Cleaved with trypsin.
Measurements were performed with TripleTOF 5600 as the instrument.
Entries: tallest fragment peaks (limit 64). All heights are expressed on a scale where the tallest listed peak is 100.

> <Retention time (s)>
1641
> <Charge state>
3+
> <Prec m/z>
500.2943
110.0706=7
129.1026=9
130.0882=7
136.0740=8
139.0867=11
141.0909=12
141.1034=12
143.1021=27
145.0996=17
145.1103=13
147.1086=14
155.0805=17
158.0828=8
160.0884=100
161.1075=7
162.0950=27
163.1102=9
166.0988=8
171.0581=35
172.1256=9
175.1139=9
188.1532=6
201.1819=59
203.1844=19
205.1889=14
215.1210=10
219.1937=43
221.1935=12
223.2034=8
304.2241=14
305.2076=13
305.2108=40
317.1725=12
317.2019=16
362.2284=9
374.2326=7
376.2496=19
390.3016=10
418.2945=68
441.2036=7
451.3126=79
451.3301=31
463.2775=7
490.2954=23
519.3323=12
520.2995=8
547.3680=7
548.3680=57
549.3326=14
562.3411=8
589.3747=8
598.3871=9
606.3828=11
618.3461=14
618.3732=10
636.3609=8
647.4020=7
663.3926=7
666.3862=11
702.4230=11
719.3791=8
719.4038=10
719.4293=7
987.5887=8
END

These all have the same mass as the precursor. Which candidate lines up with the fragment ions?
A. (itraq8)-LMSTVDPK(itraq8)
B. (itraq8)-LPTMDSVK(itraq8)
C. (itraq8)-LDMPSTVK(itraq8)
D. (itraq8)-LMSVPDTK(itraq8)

Answer: A

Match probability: 99%
Matched peaks:
y(1)+ +K(itraq8) 451.3126
y(2)+ +P 548.3680
y(3)+ +D 663.3926
b(1)+ +(itraq8)-L 418.2945
b(2)+ +M 549.3326
b(3)+ +S 636.3609
b(3)-H2O+ 618.3461
b(4)-H2O+ 719.4038
a(1)+ 390.3016
cleaved tag 305.2108